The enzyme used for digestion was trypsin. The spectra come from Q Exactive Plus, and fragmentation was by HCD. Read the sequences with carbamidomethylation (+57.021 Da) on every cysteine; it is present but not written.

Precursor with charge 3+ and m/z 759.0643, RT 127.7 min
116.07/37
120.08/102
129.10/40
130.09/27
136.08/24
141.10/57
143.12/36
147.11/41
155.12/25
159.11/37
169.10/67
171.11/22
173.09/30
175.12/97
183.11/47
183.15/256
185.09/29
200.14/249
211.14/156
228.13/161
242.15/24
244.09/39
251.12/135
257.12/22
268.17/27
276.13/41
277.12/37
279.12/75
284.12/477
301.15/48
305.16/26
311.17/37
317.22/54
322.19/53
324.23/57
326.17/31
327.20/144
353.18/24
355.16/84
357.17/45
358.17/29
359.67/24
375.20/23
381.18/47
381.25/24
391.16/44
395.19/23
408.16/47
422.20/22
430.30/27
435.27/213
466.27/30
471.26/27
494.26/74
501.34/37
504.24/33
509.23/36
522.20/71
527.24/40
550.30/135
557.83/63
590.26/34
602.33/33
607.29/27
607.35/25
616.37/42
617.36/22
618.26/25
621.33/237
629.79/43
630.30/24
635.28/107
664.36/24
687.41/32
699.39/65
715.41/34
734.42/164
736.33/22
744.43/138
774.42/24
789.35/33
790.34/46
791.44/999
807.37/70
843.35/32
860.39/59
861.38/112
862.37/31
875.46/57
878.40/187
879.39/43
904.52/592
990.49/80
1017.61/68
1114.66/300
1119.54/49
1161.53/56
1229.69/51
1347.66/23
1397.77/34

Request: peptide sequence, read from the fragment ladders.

The 3+ precursor ion, m/z 759.0643, has neutral mass 2274.171 Da.

Here is the y series, read from the C-terminus and starting from water plus a proton (19.018):
y1 175.12: +156.10 = R
y2 322.19: +147.07 = F
y3 435.27: +113.08 = L/I
y4 550.30: +115.03 = D
y5 621.33: +71.03 = A
y6 734.42: +113.09 = L/I
y7 791.44: +57.02 = G
y8 904.52: +113.08 = L/I
y9 1017.61: +113.09 = L/I
y10 1114.66: +97.05 = P
y11 1229.69: +115.03 = D
y13 1397.77: +168.08 = a gap that may be A + P (this step gives no order)
Spacing between the final y ion and MH+: 877.41 = a stretch of undetermined residues

b ladder (N-terminus first), start = proton (1.007):
b2 279.12: +278.11 = a gap that may be F + M (this step gives no order)
b3 408.16: +129.04 = E
b4 522.20: +114.04 = N
b5 635.28: +113.08 = L/I
b6 736.33: +101.05 = T
b7 807.37: +71.04 = A
b8 878.40: +71.03 = A
b(n) 1161.53: +283.13 = a gap that may be P + W (this step gives no order)

From these steps alone: [gap 278.11]ENLTAA[gap 168.08]DPLLGLADLFR. I and L are not distinguished.

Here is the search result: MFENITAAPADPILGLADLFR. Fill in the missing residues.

278.11 Da is MF, whose residues add up to 278.109.
168.08 Da is PA, whose residues add up to 168.090.
The peptide's calculated mass is 2274.172 Da.

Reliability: secure, 99%
Ion assignments:
immonium F: 120.08
internal AP-CO: 141.10
internal LG-CO: 143.12
internal AP: 169.10
internal LG: 171.11
internal TA: 173.09
y1: 175.12
internal PI-CO: 183.15
internal PI: 211.14
internal GLA: 242.15
internal EN: 244.09
a2: 251.12
internal FE: 277.12
b2: 279.12
internal PAD: 284.12
y2-NH3: 305.16
y5++: 311.17
y2: 322.19
internal PIL: 324.23
internal DPI: 326.17
internal APAD: 355.16
internal ENI: 357.17
internal PADP: 381.18
internal PILG: 381.25
internal FEN: 391.16
b3: 408.16
y3: 435.27
internal PADPI: 494.26
internal FENI: 504.24
b4: 522.20
y4: 550.30
y10++: 557.83
a5: 607.29
b5-NH3: 618.26
y5: 621.33
b5: 635.28
y13++: 699.39
y6: 734.42
b6: 736.33
y7-NH3: 774.42
b7-H2O: 789.35
b7-NH3: 790.34
y7: 791.44
b7: 807.37
b8-H2O: 860.39
b8-NH3: 861.38
b8: 878.40
y8: 904.52
y9: 1017.61
y10: 1114.66
b11: 1161.53
y11: 1229.69
y13: 1397.77
Another precursor seems to contribute: NLVFQIGANATQQISVNIEDMGADALGIK (4+, m/z 758.40): y1 147.11, b2 228.13, y3 317.22, b3 327.20, y4 430.30, y5 501.34, y6 616.37, y7 687.41, b6 715.41, y8 744.43, y9 875.46, y10 990.49, y11 1119.54